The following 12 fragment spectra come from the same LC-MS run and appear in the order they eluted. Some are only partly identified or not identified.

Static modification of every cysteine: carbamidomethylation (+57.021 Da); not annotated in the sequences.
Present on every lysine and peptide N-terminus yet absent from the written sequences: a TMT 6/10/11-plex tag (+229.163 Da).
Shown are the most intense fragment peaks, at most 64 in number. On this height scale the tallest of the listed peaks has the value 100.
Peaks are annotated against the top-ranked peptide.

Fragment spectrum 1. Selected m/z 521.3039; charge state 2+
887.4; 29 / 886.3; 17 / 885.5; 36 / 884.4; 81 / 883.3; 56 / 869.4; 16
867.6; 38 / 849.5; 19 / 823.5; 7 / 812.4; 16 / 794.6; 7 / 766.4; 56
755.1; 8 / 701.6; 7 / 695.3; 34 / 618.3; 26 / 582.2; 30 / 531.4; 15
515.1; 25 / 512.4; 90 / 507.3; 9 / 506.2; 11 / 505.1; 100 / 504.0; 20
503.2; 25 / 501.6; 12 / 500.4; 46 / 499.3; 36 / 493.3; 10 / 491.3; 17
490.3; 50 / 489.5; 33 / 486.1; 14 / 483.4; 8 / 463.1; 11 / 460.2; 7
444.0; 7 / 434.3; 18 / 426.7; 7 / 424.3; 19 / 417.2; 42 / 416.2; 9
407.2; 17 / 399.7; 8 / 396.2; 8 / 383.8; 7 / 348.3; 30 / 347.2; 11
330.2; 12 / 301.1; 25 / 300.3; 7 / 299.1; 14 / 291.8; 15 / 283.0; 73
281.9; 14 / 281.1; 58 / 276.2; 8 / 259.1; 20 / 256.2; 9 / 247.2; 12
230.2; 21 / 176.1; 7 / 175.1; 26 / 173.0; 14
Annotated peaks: 175.1 [y1 +R] | 276.2 [y2 +T] | 347.2 [y3 +A] | 460.2 [y4 +L] | 531.4 [y5 +A] | 618.3 [y6 +S] | 424.3 [b2 +GH] | 582.2 [b4 +SA] | 695.3 [b5 +L] | 766.4 [b6 +A] | 383.8 [b6++] | 867.6 [b7 +T] | 330.2 [y3-NH3] | 849.5 [b7-H2O] | 396.2 [a2] | 483.4 [a3] | 259.1 [y2-NH3 or a1] | 512.4 [prec-H2O++]
Likeliest peptide: GHSALATR (prob. 0.95)

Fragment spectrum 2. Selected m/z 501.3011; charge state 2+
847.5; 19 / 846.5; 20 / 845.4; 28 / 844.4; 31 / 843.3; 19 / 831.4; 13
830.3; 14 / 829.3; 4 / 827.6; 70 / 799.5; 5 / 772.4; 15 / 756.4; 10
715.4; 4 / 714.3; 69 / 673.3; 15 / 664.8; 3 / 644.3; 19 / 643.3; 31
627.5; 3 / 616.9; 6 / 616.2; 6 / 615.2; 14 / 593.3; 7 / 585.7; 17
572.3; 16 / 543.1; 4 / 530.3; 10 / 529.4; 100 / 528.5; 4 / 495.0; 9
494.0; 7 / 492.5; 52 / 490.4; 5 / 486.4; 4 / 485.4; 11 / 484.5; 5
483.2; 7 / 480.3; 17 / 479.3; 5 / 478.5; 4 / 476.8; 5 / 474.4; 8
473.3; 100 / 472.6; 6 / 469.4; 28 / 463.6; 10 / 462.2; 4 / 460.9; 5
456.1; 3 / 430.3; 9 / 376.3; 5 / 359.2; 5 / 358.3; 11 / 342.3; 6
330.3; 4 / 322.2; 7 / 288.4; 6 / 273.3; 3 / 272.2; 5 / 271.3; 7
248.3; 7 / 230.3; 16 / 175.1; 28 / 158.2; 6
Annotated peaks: 175.1 [y1 +R] | 288.4 [y2 +L] | 430.3 [y4 +AA] | 529.4 [y5 +V] | 644.3 [y6 +D] | 358.3 [b1 +Q] | 473.3 [b2 +D] | 572.3 [b3 +V] | 643.3 [b4 +A] | 714.3 [b5 +A] | 827.6 [b6 +L] | 158.2 [y1-NH3] | 271.3 [y2-NH3] | 342.3 [y3-NH3] | 330.3 [a1] | 799.5 [a6] | 492.5 [prec-H2O++] | 474.4 [b2 M+1] | 530.3 [y5 M+1] | 715.4 [b5 M+1]
Likeliest peptide: QDVAALR (prob. 0.85); or another sequence or form (prob. 0.15)

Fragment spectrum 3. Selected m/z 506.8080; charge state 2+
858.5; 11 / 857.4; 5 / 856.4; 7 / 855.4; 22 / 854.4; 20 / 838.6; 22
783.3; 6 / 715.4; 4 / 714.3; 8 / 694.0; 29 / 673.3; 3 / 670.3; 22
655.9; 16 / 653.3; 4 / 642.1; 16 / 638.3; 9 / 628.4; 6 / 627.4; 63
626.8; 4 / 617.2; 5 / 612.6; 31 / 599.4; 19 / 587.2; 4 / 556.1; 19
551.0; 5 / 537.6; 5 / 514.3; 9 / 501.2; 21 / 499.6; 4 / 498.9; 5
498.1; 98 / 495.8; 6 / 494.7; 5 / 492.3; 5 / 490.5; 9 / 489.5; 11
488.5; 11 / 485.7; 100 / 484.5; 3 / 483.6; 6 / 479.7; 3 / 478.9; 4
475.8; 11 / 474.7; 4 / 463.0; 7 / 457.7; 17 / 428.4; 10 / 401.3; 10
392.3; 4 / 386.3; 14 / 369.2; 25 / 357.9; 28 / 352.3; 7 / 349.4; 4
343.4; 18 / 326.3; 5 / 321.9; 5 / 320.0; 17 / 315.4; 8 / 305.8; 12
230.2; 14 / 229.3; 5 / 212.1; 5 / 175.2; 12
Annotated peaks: 175.2 [y1 +R] | 386.3 [y3 +PN] | 670.3 [y6 +NGI] | 343.4 [b1 +L] | 514.3 [b3 +NG] | 627.4 [b4 +I] | 838.6 [b6 +PN] | 369.2 [y3-NH3] | 653.3 [y6-NH3] | 315.4 [a1] | 498.1 [prec-H2O++] | 628.4 [b4 M+1]
Likeliest peptide: LNGIPNR (prob. 0.70); or another sequence or form (prob. 0.30)

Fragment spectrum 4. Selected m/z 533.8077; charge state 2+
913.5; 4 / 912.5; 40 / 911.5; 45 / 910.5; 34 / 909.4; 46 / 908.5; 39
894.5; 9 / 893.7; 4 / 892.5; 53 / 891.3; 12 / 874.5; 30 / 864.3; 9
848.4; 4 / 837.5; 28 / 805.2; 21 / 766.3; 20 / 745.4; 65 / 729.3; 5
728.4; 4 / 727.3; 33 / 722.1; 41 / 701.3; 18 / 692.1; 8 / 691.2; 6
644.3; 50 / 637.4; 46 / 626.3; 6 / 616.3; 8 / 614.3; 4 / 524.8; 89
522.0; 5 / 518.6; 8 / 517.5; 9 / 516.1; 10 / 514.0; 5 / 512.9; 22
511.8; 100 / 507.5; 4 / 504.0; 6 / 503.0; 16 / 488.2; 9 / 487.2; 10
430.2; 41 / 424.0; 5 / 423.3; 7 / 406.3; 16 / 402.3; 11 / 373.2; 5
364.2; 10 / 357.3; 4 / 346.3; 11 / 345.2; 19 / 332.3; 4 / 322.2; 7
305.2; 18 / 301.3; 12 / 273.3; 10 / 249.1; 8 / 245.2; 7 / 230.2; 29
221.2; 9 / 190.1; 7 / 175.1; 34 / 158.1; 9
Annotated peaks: 175.1 [y1 +R] | 322.2 [y2 +F] | 423.3 [y3 +T] | 637.4 [y5 +TI] | 766.3 [y6 +E] | 301.3 [b1 +A] | 430.2 [b2 +E] | 644.3 [b4 +TI] | 745.4 [b5 +T] | 892.5 [b6 +F] | 158.1 [y1-NH3] | 305.2 [y2-NH3] | 406.3 [y3-NH3] | 626.3 [b4-H2O] | 874.5 [b6-H2O] | 273.3 [a1] | 402.3 [a2] | 616.3 [a4] | 524.8 [prec-H2O++]
Likeliest peptide: AETITFR (prob. 0.80); or another sequence or form (prob. 0.20)

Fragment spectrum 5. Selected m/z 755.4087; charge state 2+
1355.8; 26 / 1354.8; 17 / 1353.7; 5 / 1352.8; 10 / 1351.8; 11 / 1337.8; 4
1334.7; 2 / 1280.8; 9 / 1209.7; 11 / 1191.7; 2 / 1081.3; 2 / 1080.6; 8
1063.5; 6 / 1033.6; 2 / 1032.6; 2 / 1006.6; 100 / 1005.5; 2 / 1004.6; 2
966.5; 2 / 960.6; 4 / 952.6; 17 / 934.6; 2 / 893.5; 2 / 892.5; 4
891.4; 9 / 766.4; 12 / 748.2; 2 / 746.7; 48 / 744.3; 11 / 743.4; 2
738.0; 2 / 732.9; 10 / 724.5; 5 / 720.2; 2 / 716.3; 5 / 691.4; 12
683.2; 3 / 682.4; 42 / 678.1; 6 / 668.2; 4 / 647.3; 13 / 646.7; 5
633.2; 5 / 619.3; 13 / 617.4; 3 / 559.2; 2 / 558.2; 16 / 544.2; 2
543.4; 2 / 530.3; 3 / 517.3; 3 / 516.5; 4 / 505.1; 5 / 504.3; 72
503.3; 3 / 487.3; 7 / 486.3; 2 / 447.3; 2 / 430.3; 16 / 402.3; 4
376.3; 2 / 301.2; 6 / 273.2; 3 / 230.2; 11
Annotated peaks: no assignments
Likeliest peptide: unknown

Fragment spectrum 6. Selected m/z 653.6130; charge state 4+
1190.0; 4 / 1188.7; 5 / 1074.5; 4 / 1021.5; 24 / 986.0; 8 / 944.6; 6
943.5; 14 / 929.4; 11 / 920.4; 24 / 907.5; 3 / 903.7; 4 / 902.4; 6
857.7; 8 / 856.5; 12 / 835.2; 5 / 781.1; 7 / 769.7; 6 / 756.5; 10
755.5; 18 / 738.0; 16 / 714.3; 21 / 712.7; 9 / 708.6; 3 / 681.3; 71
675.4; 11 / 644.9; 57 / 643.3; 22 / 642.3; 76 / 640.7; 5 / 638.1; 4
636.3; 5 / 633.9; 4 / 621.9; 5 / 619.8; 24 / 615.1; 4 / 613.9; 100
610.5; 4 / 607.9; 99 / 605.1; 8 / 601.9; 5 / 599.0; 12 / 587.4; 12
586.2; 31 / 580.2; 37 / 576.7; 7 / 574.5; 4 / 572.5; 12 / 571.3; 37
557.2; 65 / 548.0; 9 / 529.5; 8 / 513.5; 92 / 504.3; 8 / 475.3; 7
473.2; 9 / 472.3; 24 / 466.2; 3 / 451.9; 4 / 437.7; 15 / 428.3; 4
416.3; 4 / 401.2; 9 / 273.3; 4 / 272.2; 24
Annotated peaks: no assignments
Likeliest peptide: no confident match

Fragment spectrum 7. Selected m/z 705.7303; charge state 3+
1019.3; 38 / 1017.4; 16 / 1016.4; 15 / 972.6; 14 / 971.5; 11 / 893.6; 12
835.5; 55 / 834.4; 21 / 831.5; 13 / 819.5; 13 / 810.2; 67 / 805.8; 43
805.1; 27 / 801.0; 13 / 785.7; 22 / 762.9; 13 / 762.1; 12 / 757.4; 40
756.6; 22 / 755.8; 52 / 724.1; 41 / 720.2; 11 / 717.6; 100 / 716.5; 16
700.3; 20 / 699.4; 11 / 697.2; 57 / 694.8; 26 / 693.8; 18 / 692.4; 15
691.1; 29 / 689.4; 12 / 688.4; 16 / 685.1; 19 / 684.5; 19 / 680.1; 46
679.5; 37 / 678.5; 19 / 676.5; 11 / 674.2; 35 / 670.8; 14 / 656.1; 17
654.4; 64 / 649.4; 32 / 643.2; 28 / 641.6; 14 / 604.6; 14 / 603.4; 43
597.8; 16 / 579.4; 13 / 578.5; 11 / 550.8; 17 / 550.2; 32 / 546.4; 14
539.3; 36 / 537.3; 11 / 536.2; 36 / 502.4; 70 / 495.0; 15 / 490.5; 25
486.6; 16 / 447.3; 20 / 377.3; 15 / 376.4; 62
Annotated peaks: 376.4 [y1 +K] | 447.3 [y2 +A] | 546.4 [y3 +V] | 603.4 [y4 +G] | 716.5 [y5 +L] | 831.5 [y6 +D] | 1016.4 [y8 +GQ] | 641.6 [y10++ +HQ] | 834.4 [b5] | 971.5 [b6 +H] | 550.2 [b7++ +Q] | 757.4 [b11++] | 785.7 [b12++ +G] | 377.3 [y1 M+1] | 604.6 [y4 M+1]
Likeliest peptide: SFLAWHQGQDLGVAK (prob. 0.98)

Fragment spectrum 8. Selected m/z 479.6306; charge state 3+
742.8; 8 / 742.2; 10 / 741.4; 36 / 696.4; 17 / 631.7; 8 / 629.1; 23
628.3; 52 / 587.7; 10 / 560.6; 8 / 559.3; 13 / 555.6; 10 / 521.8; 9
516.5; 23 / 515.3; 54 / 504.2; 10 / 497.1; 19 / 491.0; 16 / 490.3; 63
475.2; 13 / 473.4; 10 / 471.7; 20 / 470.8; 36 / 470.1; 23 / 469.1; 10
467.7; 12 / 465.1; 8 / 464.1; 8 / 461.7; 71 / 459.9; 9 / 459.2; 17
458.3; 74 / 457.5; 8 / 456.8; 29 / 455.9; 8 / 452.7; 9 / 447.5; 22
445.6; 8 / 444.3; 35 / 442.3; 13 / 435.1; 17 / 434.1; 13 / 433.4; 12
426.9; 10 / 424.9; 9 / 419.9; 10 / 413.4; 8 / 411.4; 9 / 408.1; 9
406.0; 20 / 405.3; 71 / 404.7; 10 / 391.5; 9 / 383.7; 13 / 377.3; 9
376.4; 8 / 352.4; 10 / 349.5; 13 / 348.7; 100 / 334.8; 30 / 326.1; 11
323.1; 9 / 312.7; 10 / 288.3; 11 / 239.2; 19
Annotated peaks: 444.3 [y4] | 515.3 [y5 +A] | 628.3 [y6 +L] | 741.4 [y7 +L] | 490.3 [y9++ +TH] | 458.3 [b2 +LD] | 559.3 [b3 +T] | 696.4 [b4 +H] | 348.7 [b4++] | 405.3 [b5++ +L] | 461.7 [b6++ +L] | 631.7 [b10++] | 459.2 [b2 M+1] | 516.5 [y5 M+1]
Likeliest peptide: LDTHLLAGVLR (prob. 0.95)

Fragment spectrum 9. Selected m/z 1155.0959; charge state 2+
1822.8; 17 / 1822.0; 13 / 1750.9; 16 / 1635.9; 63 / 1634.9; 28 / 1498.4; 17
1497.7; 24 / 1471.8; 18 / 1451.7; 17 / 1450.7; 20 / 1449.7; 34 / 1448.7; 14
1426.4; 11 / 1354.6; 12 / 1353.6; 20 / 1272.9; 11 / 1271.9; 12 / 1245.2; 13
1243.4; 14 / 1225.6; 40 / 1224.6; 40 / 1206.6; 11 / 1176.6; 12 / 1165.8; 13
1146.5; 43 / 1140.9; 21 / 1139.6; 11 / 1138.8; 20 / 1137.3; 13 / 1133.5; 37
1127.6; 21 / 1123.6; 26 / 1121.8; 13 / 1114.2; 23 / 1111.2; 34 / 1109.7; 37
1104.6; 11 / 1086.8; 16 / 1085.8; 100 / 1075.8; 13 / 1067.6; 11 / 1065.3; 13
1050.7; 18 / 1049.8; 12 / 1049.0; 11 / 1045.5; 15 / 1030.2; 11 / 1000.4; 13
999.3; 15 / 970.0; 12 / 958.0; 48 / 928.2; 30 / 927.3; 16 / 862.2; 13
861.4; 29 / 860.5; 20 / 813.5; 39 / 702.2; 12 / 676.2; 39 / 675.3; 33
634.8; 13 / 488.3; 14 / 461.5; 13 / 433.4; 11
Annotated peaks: 488.3 [y4] | 813.5 [y7 +PEV] | 1085.8 [y10 +SAN] | 1271.9 [y12 +AD] | 1471.8 [y14 +SL] | 1634.9 [y15 +Y] | 675.3 [b5] | 1109.7 [b9] | 1224.6 [b10 +D] | 1822.0 [b16] | 1067.6 [y10-H2O] | 1206.6 [b10-H2O] | 1146.5 [prec-H2O++] | 1086.8 [y10 M+1] | 1272.9 [y12 M+1] | 1822.8 [b16 M+1]
Likeliest peptide: GTTADYSLADSANPEVLSIR (prob. 0.90)

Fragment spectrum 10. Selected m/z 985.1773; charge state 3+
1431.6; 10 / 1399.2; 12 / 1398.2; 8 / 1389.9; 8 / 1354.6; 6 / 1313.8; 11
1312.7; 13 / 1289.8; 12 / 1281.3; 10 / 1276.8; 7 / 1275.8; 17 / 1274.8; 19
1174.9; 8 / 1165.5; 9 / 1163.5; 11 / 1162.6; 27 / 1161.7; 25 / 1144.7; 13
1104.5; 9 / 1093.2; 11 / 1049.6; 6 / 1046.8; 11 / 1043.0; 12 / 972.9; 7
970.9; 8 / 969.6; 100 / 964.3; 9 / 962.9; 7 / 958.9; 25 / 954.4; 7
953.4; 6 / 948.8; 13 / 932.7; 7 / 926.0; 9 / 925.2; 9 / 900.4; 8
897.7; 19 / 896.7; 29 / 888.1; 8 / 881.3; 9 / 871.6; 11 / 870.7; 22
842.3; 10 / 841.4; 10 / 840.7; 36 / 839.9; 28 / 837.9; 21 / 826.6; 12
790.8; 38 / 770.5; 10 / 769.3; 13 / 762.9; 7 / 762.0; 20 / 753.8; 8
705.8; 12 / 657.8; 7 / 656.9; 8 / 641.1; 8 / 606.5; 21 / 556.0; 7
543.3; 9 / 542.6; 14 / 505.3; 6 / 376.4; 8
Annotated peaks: no assignments
Likeliest peptide: no reliable match

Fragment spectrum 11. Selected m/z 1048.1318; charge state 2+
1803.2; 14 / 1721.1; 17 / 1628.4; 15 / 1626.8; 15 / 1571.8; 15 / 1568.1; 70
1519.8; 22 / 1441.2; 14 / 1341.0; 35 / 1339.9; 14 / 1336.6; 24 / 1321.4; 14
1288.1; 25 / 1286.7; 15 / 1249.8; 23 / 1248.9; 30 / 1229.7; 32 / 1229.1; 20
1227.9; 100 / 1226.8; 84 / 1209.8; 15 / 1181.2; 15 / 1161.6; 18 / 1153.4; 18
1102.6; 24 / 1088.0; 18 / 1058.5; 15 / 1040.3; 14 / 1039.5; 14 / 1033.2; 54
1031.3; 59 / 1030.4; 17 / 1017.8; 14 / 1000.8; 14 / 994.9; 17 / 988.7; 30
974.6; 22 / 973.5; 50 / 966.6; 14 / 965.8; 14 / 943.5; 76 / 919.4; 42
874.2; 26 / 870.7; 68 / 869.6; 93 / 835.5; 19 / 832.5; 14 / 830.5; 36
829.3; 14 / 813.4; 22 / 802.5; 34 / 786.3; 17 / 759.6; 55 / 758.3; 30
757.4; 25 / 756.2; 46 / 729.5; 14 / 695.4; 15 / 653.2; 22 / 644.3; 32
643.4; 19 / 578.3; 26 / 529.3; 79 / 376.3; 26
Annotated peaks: 376.3 [y1 +K] | 1226.8 [y9] | 1339.9 [y10 +L] | 529.3 [b3 +ALD] | 643.4 [b4 +N] | 869.6 [b6 +LL] | 966.6 [b7 +P] | 1209.8 [y9-NH3] | 832.5 [y13-H2O++] | 1039.5 [prec-H2O++]
Likeliest peptide: ALDNLLPLNQILGDK (prob. 0.60); or another sequence or form (prob. 0.40)

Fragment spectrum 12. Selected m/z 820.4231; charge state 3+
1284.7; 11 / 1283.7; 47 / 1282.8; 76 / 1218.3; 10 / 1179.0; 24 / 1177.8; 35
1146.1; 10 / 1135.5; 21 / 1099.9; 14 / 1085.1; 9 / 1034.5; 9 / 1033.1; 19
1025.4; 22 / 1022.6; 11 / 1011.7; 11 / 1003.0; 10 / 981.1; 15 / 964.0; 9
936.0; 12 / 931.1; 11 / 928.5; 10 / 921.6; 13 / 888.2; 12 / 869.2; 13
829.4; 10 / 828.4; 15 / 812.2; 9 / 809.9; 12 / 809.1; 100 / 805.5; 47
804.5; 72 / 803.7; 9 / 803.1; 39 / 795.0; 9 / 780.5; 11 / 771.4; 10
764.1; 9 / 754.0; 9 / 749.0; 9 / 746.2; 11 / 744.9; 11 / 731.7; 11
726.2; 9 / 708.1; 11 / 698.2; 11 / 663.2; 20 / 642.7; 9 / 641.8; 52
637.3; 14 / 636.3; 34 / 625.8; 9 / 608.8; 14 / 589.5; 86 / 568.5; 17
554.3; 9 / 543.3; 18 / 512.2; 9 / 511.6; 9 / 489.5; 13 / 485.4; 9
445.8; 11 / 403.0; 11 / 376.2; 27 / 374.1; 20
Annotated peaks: no assignments
Likeliest peptide: not identified

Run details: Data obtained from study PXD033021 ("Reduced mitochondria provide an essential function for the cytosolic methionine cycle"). Organism of origin: Paratrimastix pyriformis. Experimental condition: material: cells; tmt channels: differential centrifugation subcellular fractions (LOPIT). Digestion was done with trypsin. Instrument used: Orbitrap Fusion. Fragmentation used: CID. Expect fragment mass errors of up to 0.5 m/z.